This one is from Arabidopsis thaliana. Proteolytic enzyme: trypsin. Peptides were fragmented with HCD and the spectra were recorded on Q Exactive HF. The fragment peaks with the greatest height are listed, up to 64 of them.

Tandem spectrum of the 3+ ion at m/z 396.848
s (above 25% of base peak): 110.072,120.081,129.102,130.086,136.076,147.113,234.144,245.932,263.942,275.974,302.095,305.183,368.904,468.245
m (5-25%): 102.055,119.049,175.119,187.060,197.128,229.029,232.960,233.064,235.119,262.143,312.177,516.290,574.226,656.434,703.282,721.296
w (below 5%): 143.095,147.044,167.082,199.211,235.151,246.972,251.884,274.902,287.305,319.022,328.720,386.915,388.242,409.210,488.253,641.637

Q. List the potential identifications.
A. YDHGTFYASK (confidence 99%)

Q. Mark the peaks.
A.
110.072  imm(H)
120.081  imm(F)
129.102  y1-H2O
130.086  y1-NH3
136.076  imm(Y)
147.113  y1
234.144  y2
305.183  y3
468.245  y4
574.226  b5
703.282  b6-H2O
721.296  b6

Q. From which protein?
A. Beta-fructofuranosidase, insoluble isoenzyme CWINV6 (CWINV6, Q8W4S6), residues 279 to 288 (other genes whose proteins hold it: 3).